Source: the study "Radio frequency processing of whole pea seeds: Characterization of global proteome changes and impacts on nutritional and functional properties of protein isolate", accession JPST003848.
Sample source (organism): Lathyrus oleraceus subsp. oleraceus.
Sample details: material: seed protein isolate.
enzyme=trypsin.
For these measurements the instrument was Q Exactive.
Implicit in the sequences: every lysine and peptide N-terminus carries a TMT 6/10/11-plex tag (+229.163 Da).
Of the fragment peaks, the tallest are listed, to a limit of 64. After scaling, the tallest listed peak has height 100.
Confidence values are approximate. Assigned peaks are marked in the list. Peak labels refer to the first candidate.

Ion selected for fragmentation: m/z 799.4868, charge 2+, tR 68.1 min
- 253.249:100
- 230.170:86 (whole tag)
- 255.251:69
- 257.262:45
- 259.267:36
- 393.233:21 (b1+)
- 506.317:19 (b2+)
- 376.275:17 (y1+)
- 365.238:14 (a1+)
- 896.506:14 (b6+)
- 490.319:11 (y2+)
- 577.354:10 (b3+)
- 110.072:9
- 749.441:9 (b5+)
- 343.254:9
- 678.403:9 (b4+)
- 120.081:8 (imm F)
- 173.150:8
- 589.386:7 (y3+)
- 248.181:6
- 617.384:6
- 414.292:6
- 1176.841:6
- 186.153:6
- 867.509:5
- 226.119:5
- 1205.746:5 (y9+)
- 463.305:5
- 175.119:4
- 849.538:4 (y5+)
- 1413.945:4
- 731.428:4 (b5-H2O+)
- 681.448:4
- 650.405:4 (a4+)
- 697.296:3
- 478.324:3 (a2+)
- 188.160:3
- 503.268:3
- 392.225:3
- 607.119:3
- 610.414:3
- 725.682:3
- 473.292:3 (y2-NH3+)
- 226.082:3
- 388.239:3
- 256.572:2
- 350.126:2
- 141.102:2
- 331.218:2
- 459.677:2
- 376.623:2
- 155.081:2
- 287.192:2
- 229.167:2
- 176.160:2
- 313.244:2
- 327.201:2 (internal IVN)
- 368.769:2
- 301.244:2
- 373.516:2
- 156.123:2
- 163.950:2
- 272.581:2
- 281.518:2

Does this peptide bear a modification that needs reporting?
No.

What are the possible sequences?
YLATAFIVNK
Estimated confidence: 99%

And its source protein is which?
Eukaryotic translation initiation factor 3 subunit E (KIW84_056879, A0A9D4X241, Pisum sativum), residues 254 to 263; number of other genes with the same peptide: 2.